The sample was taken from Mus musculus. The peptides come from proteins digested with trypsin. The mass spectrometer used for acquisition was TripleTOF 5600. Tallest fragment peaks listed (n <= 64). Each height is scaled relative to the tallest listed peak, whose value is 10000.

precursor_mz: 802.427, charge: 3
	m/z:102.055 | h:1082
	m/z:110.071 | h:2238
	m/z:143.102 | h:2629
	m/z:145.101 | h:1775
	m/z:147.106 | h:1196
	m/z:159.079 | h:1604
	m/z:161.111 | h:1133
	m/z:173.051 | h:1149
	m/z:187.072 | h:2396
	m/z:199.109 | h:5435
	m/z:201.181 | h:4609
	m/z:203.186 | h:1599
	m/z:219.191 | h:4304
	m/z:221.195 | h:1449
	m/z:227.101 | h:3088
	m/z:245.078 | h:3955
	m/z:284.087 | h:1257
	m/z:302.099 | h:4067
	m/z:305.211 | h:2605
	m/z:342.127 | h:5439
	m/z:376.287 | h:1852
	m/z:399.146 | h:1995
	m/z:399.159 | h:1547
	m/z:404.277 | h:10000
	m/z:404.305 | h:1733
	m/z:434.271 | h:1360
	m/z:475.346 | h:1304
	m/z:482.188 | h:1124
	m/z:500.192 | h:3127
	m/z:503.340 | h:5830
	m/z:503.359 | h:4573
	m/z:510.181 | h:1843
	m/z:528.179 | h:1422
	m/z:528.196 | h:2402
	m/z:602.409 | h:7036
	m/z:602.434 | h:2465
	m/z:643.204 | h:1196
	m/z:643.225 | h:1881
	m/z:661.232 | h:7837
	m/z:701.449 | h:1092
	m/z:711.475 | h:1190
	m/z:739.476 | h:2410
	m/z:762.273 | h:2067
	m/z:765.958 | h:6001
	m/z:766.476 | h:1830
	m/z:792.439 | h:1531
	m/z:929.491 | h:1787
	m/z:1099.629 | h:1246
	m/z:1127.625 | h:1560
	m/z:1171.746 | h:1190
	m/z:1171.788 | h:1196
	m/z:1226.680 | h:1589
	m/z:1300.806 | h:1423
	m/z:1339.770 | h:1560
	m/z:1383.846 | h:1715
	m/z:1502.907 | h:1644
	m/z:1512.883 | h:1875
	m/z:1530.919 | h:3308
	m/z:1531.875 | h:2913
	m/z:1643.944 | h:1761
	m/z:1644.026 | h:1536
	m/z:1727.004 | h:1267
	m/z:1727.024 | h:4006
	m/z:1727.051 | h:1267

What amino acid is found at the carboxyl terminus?
D (aspartate).

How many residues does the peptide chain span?
16 residues.

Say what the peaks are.
661.23: y(6)
762.27: y(7) +T
404.28: b(1) +[iTRAQ8plex]-V
503.34: b(2) +V
602.41: b(3) +V
739.48: b(4) +H
1171.79: b(5) +K[iTRAQ8plex]
1300.81: b(6) +E
701.45: b(7)++ +T
1530.92: b(8) +E
765.96: b(8)++
1644.03: b(9) +I
245.08: y(2)-H2O
302.10: y(3)-H2O
643.23: y(6)-H2O
1383.85: b(7)-H2O
1512.88: b(8)-H2O
1727.02: b(10)-H2O
1127.63: b(15)-H2O++
376.29: a(1)
475.35: a(2)
1502.91: a(8)
187.07: int. GE
199.11: int. TP
227.10: int. PE
342.13: int. PED
528.20: int. PEDGE
792.44: int. K[iTRAQ8plex]ETE
102.06: imm. E
110.07: imm. H
305.21: tag ion

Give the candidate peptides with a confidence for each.
* [iTRAQ8plex]-VVVHK[iTRAQ8plex]ETEITPEDGED (prob. 99%)

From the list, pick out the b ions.
b1, b2, b3, b4, b5, b6, b7, b8 and b9.

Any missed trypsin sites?
No cut occurred after K5, so the count is 1.

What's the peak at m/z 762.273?
That peak, m/z 762.273, is y(7): the last 7 residues (TPEDGED), charge 1+.